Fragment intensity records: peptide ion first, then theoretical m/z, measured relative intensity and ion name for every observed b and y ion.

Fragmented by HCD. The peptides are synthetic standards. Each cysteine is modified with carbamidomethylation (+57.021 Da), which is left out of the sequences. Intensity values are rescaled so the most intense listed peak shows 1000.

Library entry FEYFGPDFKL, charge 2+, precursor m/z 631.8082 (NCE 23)
132.102:25 <y1>
260.197:109 <y2>
277.118:1000 <b2>
338.687:2 <y6++>
407.265:124 <y3>
412.221:9 <y7++>
440.182:349 <b3>
493.753:144 <y8++>
522.292:9 <y4>
558.274:10 <y9++>
566.261:16 <b9++>
587.250:73 <b4>
619.345:123 <y5>
644.271:41 <b5>
676.366:436 <y6>
823.435:323 <y7>
856.351:35 <b7>
986.498:597 <y8>
1003.420:49 <b8>
1115.541:62 <y9>
1131.515:11 <b9>

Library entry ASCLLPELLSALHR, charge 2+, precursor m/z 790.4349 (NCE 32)
159.076:19 <b2>
175.119:92 <y1>
312.178:31 <y2>
319.107:208 <b3>
425.262:24 <y3>
432.191:193 <b4>
496.299:29 <y4>
518.301:72 <y9++>
545.275:67 <b5>
574.843:22 <y10++>
583.331:69 <y5>
696.415:50 <y6>
809.499:69 <y7>
938.542:19 <y8>
1035.595:1000 <y9>
1084.571:45 <b10>
1148.679:102 <y10>
1155.608:23 <b11>
1261.763:19 <y11>

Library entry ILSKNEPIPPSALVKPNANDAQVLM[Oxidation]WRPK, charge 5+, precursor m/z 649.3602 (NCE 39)
147.113:334 <y1>
227.175:685 <b2>
244.166:542 <y2>
245.132:53 <y5+++>
314.207:119 <b3>
343.198:133 <b6++>
367.194:103 <y5++>
391.724:465 <b7++>
400.267:394 <y3>
423.736:205 <y6++>
442.302:88 <b4>
473.271:62 <y7++>
496.792:92 <b9++>
572.818:56 <y9++>
586.346:1000 <y4>
600.352:65 <b17+++>
624.353:198 <b12++>
628.337:105 <y16+++>
630.332:168 <y10++>
685.388:824 <b6>
733.381:819 <y5>
828.420:288 <y14++>
846.465:736 <y6>
853.469:70 <y23+++>
895.525:417 <b8>
945.534:321 <y7>
992.565:98 <b19++>
992.578:98 <b9>
998.543:466 <y17++>
1073.592:169 <y8>
1144.630:122 <y9>
1373.699:83 <y11>

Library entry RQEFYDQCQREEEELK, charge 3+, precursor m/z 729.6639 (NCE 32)
147.113:400 <y1>
260.197:376 <y2>
285.167:17 <b2>
362.674:4 <b5++>
389.239:38 <y3>
414.210:62 <b3>
420.188:13 <b6++>
518.282:38 <y4>
561.278:77 <b4>
564.232:11 <b8++>
610.782:11 <y9++>
647.325:15 <y5>
674.812:183 <y10++>
706.312:36 <b10++>
724.341:224 <b5>
732.325:7 <y11++>
770.833:43 <b11++>
776.367:13 <y6>
813.857:8 <y12++>
835.355:144 <b12++>
839.368:344 <b6>
887.391:27 <y13++>
899.876:348 <b13++>
951.912:44 <y14++>
964.397:1000 <b14++>
967.427:38 <b7>
1015.942:13 <y15++>
1020.939:216 <b15++>
1060.527:4 <y8>
1127.458:9 <b8>
1220.558:7 <y9>
1255.516:6 <b9>
1463.643:4 <y11>

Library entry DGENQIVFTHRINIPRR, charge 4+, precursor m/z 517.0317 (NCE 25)
173.056:150 <b2>
175.119:32 <y1>
302.098:154 <b3>
308.867:5 <y7+++>
354.553:9 <y8+++>
388.235:56 <y9+++>
416.141:74 <b4>
428.273:13 <y3>
437.258:256 <y10+++>
470.281:769 <y11+++>
507.976:933 <y12+++>
544.200:67 <b5>
550.662:416 <y13+++>
581.849:39 <y9++>
588.676:1000 <y14+++>
631.690:241 <y15+++>
650.698:56 <y16+++>
655.384:101 <y10++>
657.284:15 <b6>
704.918:83 <y11++>

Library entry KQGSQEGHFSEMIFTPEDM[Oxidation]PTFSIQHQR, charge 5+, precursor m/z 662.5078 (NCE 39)
175.119:1000 <y1>
220.622:47 <y3++>
257.161:84 <b2>
303.178:319 <y2>
426.702:350 <b8++>
440.236:494 <y3>
500.236:219 <b9++>
543.752:294 <b10++>
557.294:304 <y9++>
568.295:503 <y4>
608.273:888 <b11++>
673.793:418 <b12++>
681.379:244 <y5>
688.325:66 <y11++>
715.337:127 <b7>
730.335:136 <b13++>
768.411:483 <y6>
801.372:139 <y13++>
852.396:173 <b8>
915.480:356 <y7>
1016.527:157 <y8>
1113.580:512 <y9>

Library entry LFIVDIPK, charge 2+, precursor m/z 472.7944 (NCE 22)
147.113:8 <y1>
244.166:103 <y2>
261.160:582 <b2>
342.718:48 <y6++>
357.250:27 <y3>
374.244:72 <b3>
416.252:67 <y7++>
472.277:394 <y4>
571.345:262 <y5>
588.339:31 <b5>
684.429:1000 <y6>
701.423:14 <b6>
831.497:162 <y7>